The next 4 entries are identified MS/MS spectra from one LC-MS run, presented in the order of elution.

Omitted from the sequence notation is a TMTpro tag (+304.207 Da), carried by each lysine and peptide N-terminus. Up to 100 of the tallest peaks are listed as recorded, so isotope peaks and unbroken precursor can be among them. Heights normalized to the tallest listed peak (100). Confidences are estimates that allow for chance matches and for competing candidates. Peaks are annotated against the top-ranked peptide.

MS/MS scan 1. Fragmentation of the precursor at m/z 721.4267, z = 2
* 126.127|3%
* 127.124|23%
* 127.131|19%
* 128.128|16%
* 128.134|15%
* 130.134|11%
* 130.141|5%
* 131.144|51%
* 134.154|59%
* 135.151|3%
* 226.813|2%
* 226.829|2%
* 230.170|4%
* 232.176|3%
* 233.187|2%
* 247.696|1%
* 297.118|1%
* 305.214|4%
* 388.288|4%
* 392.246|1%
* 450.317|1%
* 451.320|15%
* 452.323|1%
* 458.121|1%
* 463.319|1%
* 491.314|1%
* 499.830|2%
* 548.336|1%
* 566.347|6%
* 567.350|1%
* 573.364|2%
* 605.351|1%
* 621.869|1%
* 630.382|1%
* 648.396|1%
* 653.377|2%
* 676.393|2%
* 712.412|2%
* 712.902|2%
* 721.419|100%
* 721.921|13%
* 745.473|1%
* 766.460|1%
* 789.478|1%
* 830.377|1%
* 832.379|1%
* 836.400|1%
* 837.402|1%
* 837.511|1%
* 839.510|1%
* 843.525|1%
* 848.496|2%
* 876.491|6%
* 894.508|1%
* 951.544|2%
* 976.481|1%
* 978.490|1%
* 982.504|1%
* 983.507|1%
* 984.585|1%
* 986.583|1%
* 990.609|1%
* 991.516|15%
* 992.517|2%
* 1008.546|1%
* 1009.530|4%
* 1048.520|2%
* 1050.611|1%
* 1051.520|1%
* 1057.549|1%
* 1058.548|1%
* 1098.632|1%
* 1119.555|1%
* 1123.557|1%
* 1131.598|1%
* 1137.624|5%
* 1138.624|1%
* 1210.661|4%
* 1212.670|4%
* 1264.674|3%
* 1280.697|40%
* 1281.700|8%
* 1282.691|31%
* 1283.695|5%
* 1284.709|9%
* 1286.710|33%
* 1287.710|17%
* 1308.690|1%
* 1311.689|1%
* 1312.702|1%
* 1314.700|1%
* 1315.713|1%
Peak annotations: 451.320 y_1, 566.347 y_2, 653.377 y_3, 766.460 y_4, 951.544 y_7, 1050.611 y_8, 392.246 b_1, 491.314 b_2, 548.336 b_3, 605.351 b_4, 676.393 b_5, 789.478 b_6, 463.319 a_2, 648.396 a_5, 305.214 intact tag, 126.127 reporter, 127.124 reporter, 127.131 reporter, 128.128 reporter, 128.134 reporter, 130.134 reporter, 130.141 reporter, 131.144 reporter, 134.154 reporter, 135.151 reporter, 452.323 y_1 isotope, 567.350 y_2 isotope
Sequence: SVGGAISDK (0.99)

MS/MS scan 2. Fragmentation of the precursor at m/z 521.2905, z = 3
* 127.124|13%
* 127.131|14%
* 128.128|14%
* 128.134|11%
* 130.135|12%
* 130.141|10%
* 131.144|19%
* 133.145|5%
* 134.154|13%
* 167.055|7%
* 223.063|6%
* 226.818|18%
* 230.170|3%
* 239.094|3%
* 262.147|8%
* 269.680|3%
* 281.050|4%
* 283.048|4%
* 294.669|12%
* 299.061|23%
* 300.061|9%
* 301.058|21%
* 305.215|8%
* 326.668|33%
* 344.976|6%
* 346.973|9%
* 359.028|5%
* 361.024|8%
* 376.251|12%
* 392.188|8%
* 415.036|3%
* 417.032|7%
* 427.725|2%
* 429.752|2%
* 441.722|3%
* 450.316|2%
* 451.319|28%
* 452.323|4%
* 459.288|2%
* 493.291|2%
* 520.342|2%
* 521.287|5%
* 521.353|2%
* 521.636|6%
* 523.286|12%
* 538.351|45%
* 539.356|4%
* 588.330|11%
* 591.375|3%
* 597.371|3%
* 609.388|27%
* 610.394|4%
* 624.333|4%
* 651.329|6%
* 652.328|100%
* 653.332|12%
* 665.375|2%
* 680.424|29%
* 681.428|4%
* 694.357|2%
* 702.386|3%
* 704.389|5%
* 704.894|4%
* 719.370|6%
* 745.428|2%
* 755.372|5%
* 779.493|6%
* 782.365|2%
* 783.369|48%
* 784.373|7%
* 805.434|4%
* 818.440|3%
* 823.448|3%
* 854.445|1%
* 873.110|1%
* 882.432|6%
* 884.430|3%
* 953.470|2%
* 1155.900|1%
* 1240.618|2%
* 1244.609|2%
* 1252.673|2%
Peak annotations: 451.319 y_1, 538.351 y_2, 269.680 y_2²⁺, 609.388 y_3, 680.424 y_4, 779.493 y_5, 376.251 b_1, 523.286 b_2, 652.328 b_3, 783.369 b_4, 882.432 b_5, 953.470 b_6, 520.342 y_2-H2O, 591.375 y_3-H2O, 459.288 b_2-CH4SO, 588.330 b_3-CH4SO, 719.370 b_4-CH4SO, 818.440 b_5-CH4SO, 624.333 a_3, 755.372 a_4, 854.445 a_5, 521.287 parent³⁺, 305.215 intact tag, 127.124 reporter, 127.131 reporter, 128.128 reporter, 128.134 reporter, 130.135 reporter, 130.141 reporter, 131.144 reporter, 133.145 reporter, 134.154 reporter, 452.323 y_1 isotope, 539.356 y_2 isotope, 610.394 y_3 isotope, 653.332 b_3 isotope, 681.428 y_4 isotope, 784.373 b_4 isotope
Sequence: AM[Oxidation]EMVAASK (0.99)

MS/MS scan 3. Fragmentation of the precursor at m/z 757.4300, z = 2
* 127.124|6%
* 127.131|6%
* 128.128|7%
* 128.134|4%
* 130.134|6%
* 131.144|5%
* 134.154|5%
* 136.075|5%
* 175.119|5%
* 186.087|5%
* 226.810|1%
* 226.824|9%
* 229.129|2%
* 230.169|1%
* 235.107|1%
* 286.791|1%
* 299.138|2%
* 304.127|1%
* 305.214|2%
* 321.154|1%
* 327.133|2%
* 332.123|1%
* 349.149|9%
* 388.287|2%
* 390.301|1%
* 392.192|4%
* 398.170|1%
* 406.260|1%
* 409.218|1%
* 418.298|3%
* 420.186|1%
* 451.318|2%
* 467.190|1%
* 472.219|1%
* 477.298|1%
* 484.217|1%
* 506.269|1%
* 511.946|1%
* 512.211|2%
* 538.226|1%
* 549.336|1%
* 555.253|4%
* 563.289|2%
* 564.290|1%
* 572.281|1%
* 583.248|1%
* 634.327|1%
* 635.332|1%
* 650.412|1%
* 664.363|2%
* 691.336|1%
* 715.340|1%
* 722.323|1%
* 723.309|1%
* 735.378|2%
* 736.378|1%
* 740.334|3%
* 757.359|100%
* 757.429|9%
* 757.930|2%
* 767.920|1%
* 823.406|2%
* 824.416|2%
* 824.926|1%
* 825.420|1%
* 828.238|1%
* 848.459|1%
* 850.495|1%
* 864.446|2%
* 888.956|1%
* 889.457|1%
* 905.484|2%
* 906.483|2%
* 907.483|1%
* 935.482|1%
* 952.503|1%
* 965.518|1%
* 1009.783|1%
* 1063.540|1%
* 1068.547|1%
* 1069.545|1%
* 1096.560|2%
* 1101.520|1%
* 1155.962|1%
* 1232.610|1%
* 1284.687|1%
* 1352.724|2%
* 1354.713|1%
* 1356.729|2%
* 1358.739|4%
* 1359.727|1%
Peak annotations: 451.318 y_1, 650.412 y_3, 850.495 y_5, 965.518 y_6, 1096.560 y_7, 418.298 b_1, 549.336 b_2, 664.363 b_3, 864.446 b_5, 935.482 b_6, 1063.540 b_7, 390.301 a_1, 907.483 a_6, 757.429 parent²⁺, 305.214 intact tag, 127.124 reporter, 127.131 reporter, 128.128 reporter, 128.134 reporter, 130.134 reporter, 131.144 reporter, 134.154 reporter, 757.930 parent²⁺ isotope
Sequence: LMDEAAQK (0.90)

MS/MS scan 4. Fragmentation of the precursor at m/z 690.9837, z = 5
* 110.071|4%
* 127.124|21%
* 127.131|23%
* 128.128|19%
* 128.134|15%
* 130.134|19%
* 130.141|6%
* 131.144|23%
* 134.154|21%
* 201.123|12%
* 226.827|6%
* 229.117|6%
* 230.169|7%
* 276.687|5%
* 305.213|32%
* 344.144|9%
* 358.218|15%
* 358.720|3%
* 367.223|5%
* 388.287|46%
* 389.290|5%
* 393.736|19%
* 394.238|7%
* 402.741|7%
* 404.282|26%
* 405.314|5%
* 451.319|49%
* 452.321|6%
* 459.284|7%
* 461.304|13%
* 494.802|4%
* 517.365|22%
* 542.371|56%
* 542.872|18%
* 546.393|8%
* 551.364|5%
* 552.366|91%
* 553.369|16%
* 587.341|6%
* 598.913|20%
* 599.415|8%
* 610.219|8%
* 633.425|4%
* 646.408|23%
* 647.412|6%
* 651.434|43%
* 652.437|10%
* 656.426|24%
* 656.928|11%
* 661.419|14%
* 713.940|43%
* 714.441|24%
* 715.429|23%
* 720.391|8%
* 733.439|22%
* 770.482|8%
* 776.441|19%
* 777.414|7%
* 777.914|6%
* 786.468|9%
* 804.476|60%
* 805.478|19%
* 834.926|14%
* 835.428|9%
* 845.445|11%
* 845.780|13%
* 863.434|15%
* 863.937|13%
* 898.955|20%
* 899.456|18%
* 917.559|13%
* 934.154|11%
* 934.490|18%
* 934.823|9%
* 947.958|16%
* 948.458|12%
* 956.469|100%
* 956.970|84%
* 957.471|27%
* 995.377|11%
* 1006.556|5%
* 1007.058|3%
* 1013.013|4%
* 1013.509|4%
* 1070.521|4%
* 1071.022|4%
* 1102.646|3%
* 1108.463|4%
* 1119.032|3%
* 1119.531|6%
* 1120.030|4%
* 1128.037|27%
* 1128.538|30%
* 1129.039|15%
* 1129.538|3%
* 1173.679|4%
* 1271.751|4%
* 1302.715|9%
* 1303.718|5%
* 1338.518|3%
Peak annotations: 451.319 y_1, 552.366 y_2, 276.687 y_2²⁺, 651.434 y_3, 542.371 y_4²⁺, 598.913 y_5²⁺, 656.426 y_6²⁺, 713.940 y_7²⁺, 770.482 y_8²⁺, 1006.556 y_13²⁺, 845.445 y_18³⁺, 404.282 b_1, 517.365 b_2, 646.408 b_3, 733.439 b_4, 804.476 b_5, 917.559 b_6, 1102.646 b_8, 1173.679 b_9, 1302.715 b_10, 720.391 b_11²⁺, 777.414 b_12²⁺, 834.926 b_13²⁺, 863.434 b_14²⁺, 898.955 b_15²⁺, 956.469 b_16²⁺, 1013.013 b_17²⁺, 1070.521 b_18²⁺, 1128.037 b_19²⁺, 934.154 b_21³⁺, 633.425 y_3-H2O, 715.429 b_4-H2O, 786.468 b_5-H2O, 947.958 b_16-NH3²⁺, 1119.032 b_19-H2O²⁺, 1119.531 b_19-NH3²⁺, 201.123 VT internal, 229.117 DI internal, 344.144 DID internal, 546.393 LK internal, 661.419 DLK internal, 776.441 DDLK internal, 110.071 imm(H), 305.213 intact tag, 127.124 reporter, 127.131 reporter, 128.128 reporter, 128.134 reporter, 130.134 reporter, 130.141 reporter, 131.144 reporter, 134.154 reporter, 452.321 y_1 isotope, 542.872 y_4²⁺ isotope, 553.369 y_2 isotope, 599.415 y_5²⁺ isotope, 647.412 b_3 isotope, 652.437 y_3 isotope, 656.928 y_6²⁺ isotope, 714.441 y_7²⁺ isotope, 777.914 b_12²⁺ isotope, 805.478 b_5 isotope, 835.428 b_13²⁺ isotope, 845.780 y_18³⁺ isotope, 863.937 b_14²⁺ isotope, 899.456 b_15²⁺ isotope, 934.490 b_21³⁺ isotope, 934.823 b_21³⁺ 2nd isotope, 948.458 b_16-NH3²⁺ isotope, 956.970 b_16²⁺ isotope, 957.471 b_16²⁺ 2nd isotope, 1007.058 y_13²⁺ isotope, 1013.509 b_17²⁺ isotope, 1071.022 b_18²⁺ isotope, 1120.030 b_19-NH3²⁺ isotope, 1128.538 b_19²⁺ isotope, 1129.039 b_19²⁺ 2nd isotope, 1129.538 b_19²⁺ 3rd isotope, 1303.718 b_10 isotope
Sequence: VLESAIANAEHNDGADIDDLKVTK (0.99)

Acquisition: The protease used was trypsin. Mass spectrometer: Orbitrap Fusion Lumos.